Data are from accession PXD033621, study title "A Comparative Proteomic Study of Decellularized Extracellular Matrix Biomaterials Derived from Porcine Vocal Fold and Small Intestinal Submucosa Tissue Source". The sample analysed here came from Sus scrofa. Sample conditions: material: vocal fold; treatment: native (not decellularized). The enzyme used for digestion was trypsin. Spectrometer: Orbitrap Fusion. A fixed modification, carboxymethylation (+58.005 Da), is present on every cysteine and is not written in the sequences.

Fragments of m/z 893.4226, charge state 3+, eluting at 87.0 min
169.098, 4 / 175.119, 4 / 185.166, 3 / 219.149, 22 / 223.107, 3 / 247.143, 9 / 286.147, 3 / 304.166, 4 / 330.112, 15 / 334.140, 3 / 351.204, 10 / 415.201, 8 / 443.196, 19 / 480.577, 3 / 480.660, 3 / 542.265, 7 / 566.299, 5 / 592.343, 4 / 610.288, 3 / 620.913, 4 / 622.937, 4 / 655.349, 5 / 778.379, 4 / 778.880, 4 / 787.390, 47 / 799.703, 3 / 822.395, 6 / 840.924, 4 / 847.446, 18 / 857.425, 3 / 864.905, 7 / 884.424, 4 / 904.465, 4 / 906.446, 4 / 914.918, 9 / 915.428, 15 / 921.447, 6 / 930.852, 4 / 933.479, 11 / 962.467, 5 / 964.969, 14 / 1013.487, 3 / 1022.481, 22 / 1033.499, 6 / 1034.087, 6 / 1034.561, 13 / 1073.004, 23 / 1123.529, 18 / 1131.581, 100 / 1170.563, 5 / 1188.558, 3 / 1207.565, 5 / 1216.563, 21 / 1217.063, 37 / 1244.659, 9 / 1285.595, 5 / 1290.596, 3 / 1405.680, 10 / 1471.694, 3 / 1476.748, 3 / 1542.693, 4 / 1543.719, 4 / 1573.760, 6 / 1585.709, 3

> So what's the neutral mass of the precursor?
M = (m/z − 1.00728) × 3 = 2677.246 Da.

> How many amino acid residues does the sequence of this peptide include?
24 residues long.

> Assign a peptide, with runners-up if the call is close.
VFGETTN[+0.9840]SLSVAWDHADGPVQQYR
Certainty: 0.99
Close rivals: none

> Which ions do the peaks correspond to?
y1+ (175.119), a2+ (219.149), b2+ (247.143), b3+ (304.166), FGE internal (334.140), b4-H2O+ (415.201), y7+ (847.446), y15++ (864.905), y16++ (921.447), y8+ (962.467), y17++ (964.969), y18-H2O++ (1013.487), y18++ (1022.481), y9+ (1033.499), y19++ (1073.004), y20++ (1123.529), y10+ (1170.563), b12+ (1207.565), y22++ (1216.563), y22++ isotope (1217.063), y11+ (1285.595), y12+ (1471.694), y13+ (1542.693)